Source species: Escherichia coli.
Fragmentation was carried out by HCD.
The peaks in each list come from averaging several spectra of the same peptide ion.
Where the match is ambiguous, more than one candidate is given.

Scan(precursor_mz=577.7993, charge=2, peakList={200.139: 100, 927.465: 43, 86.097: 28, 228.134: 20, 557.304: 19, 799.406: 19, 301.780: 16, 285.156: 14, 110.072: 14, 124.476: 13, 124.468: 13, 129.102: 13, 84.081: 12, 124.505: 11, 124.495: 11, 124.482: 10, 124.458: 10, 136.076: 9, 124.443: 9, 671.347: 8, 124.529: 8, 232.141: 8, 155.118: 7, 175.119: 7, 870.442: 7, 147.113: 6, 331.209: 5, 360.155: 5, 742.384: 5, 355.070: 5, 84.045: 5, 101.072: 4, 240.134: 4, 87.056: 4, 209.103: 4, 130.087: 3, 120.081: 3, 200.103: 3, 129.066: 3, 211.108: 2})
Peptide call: (+57.02)-GLGAGANPEVGR
Confidence in the match: 99%
Calculated mass: 1153.5840 Da
Protein: Cell division protein FtsZ (ftsZ, P0A9A6)
Organism: Escherichia coli
Order taken from the database: G1-L2, P8-E9
Matched peaks:
- 175.119: y1
- 232.141: y2
- 331.209: y3
- 557.304: y5
- 671.347: y6
- 742.384: y7
- 799.406: y8
- 870.442: y9
- 927.465: y10
- 228.134: b2
- 285.156: b3
- 87.056: a1
- 200.139: a2
- 101.072: GA-CO internal
- 129.066: GA internal
- 200.103: AGA internal
- 84.045: imm. E-H2O
- 86.097: imm. L/I